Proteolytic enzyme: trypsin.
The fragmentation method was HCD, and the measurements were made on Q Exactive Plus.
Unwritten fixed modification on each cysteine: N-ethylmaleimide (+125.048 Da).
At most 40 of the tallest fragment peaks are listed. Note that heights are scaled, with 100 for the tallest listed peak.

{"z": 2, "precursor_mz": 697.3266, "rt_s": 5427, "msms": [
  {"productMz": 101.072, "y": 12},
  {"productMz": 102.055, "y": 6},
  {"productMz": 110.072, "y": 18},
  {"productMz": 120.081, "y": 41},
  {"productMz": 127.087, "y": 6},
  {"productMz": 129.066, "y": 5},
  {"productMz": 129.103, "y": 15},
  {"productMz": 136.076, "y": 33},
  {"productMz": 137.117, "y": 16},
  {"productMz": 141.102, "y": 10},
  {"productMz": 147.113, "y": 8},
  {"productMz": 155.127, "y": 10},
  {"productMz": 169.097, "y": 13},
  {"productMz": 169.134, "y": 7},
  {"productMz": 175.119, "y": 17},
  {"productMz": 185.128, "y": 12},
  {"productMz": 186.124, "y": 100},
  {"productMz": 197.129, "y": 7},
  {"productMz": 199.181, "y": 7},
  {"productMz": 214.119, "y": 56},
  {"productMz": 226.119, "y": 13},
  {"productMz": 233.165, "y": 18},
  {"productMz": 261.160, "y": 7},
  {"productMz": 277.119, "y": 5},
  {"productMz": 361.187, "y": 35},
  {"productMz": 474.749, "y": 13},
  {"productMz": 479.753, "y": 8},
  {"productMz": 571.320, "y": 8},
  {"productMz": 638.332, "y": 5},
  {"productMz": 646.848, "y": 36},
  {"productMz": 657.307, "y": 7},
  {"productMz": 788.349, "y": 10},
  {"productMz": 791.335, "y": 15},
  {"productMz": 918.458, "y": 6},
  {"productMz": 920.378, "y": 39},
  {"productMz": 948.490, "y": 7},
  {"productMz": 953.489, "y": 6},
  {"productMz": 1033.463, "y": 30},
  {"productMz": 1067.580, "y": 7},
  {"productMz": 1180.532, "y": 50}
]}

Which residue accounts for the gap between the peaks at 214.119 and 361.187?
A residue mass of 147.068, that of phenylalanine (F), matches the observed gap of 147.068.

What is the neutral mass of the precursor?
The calculation (m/z − 1.00728) × 2 returns 1392.639 Da.

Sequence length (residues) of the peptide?
Residues: 11.

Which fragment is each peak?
[(175.12, "y1"), (791.34, "y6"), (920.38, "y7"), (1033.46, "y8"), (1180.53, "y9"), (214.12, "b2"), (361.19, "b3"), (186.12, "a2"), (233.17, "internal-FI-CO"), (261.16, "internal-FI"), (102.06, "imm E"), (120.08, "imm F")]

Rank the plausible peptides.
NVFIECTATDR, very strong, 99%

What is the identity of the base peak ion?
The peak at m/z 186.124 is the ion a2, which here means the first 2 residues (NV), charge 1+, minus CO.